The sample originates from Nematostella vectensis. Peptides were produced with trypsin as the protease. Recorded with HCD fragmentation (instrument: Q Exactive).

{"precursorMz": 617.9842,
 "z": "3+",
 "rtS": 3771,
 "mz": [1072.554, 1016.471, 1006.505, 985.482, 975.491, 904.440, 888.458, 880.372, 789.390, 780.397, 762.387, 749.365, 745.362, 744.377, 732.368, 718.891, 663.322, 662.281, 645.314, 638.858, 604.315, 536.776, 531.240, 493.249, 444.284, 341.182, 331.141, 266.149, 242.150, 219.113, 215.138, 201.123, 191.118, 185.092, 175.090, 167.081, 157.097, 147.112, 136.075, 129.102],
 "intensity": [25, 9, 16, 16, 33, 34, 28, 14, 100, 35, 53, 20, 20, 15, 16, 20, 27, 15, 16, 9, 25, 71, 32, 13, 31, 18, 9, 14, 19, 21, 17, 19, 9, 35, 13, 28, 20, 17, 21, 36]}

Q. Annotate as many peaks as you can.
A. 129.102 [y1-H2O] | 147.112 [y1] | 157.097 [internal VG] | 167.081 [internal PS-H2O] | 185.092 [internal PS] | 201.123 [internal SL] | 215.138 [internal LT] | 341.182 [internal PSVG] | 444.284 [y4] | 493.249 [b4] | 536.776 [y10²⁺] | 604.315 [y5] | 663.322 [b6-H2O] | 732.368 [y6] | 762.387 [b7-H2O] | 780.397 [b7] | 789.390 [y7] | 888.458 [y8] | 975.491 [y9]

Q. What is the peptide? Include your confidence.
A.
1) QNHLTSVPSVGQC(cam)PSLK 0.99

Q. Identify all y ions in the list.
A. y1, y4, y5, y6, y7, y8, y9 and y10.

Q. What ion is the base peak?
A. The annotation at m/z 789.390 is y7, which stands for the last 7 residues (GQCPSLK), charge 1+.

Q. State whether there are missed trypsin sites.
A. Missed sites: 0.

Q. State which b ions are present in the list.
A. b4 and b7.